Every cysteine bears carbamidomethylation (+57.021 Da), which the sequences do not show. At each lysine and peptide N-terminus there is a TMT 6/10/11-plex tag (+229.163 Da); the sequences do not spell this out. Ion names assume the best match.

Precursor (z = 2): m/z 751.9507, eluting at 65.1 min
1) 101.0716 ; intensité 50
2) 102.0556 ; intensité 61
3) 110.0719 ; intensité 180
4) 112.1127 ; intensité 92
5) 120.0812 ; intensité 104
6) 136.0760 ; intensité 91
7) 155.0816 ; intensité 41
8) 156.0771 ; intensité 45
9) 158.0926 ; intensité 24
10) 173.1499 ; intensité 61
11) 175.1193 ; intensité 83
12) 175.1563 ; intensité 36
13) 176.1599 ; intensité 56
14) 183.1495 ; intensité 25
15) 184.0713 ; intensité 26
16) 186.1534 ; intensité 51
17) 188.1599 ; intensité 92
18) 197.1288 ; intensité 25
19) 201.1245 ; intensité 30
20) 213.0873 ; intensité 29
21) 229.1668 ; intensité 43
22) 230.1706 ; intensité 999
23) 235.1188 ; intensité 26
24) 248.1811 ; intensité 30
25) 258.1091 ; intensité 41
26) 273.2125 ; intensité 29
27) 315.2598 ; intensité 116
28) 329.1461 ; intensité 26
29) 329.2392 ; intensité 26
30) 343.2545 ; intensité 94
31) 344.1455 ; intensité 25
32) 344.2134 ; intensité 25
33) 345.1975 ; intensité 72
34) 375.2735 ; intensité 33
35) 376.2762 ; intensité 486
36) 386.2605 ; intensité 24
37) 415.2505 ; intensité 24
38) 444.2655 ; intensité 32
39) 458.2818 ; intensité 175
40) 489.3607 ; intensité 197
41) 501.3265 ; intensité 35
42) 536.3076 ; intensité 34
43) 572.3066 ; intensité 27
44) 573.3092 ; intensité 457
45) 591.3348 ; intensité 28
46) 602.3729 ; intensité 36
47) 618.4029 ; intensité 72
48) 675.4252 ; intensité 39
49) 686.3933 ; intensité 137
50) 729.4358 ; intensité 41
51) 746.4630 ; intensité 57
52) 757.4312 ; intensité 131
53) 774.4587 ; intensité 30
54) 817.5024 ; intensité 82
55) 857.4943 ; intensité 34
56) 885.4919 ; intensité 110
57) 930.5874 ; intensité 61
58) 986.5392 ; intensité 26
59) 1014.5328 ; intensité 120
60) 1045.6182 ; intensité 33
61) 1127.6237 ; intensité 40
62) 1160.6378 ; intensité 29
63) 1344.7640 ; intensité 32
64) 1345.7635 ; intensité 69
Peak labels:
Q immonium: 101.07
E immonium: 102.06
intact tag: 230.17
int QE: 258.11
a1: 315.26
int AQE: 329.15
b1: 343.25
int DDL: 344.15
y1: 376.28
b2: 458.28
y2: 489.36
y8-NH3^2+: 572.31
b3: 573.31
y3: 618.40
b4: 686.39
y4-NH3: 729.44
y4: 746.46
b5: 757.43
y5: 817.50
a6: 857.49
b6: 885.49
y6: 930.59
a7: 986.54
b7: 1014.53
y7: 1045.62
b8: 1127.62
y8: 1160.64
Putative peptide: IDDLAQEIK (99%)
Modified residues: only the fixed ones
Backbone bonds with an ion: 8 of 8
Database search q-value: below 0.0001
Order not shown by the fragments: none

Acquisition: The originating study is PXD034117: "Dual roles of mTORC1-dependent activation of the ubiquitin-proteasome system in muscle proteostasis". Taxon: Mus musculus. Sample details: material: skeletal muscle. The peptides result from digestion with trypsin. Run on Q Exactive HF.